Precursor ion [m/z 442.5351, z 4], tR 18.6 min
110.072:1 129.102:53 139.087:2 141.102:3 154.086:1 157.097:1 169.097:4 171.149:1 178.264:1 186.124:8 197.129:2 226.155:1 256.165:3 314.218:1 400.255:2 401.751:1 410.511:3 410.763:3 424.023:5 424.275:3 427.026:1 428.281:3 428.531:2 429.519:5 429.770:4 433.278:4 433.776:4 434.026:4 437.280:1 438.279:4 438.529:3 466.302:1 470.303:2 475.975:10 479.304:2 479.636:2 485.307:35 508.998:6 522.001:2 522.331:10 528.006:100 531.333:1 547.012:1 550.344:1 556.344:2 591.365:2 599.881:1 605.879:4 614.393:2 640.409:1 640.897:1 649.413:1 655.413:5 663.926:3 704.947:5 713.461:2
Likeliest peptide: GKGVVVVIKRRSGQRK
Confidence: 0.90
PTMs: none
Monoisotopic mass: 1766.1115 Da
Intensity explained: 65%
Source protein: Large ribosomal subunit protein eL28 (RPL28, P46779)
Order not fixed by the main ion series: V7-K16
Explained peaks:
110.072 1 ?
129.102 53 y1-H2O
139.087 2 ?
141.102 3 ?
154.086 1 ?
157.097 1 GV internal
169.097 4 b2-NH3
171.149 1 ?
178.264 1 ?
186.124 8 b2
197.129 2 ?
226.155 1 ?
256.165 3 GVV internal
314.218 1 ?
400.255 2 ?
401.751 1 ?
410.511 3 ?
410.763 3 ?
424.023 5 ?
424.275 3 ?
427.026 1 ?
428.281 3 y15^4+
428.531 2 y15^4+ isotope
429.519 5 ?
429.770 4 ?
433.278 4 ?
433.776 4 ?
434.026 4 ?
437.280 1 ?
438.279 4 precursor-NH3^4+
438.529 3 precursor-NH3^4+ isotope
466.302 1 ?
470.303 2 ?
475.975 10 y12^3+
479.304 2 ?
479.636 2 ?
485.307 35 ?
508.998 6 y13^3+
522.001 2 ?
522.331 10 ?
528.006 100 y14^3+
531.333 1 ?
547.012 1 ?
550.344 1 ?
556.344 2 y9-NH3^2+
591.365 2 ?
599.881 1 ?
605.879 4 y10-NH3^2+
614.393 2 y10^2+
640.409 1 ?
640.897 1 ?
649.413 1 ?
655.413 5 y11-NH3^2+
663.926 3 y11^2+
704.947 5 y12-NH3^2+
713.461 2 y12^2+

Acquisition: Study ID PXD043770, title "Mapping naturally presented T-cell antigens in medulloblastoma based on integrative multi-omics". The sample under study is from Homo sapiens. Sample details: material: brain tumor tissue; clinical group: medulloblastoma; extract: HLA class II immunoprecipitation (Tü39 and L243). Undigested sample; no protease applied. Instrument: Orbitrap Fusion Lumos; fragmentation: HCD.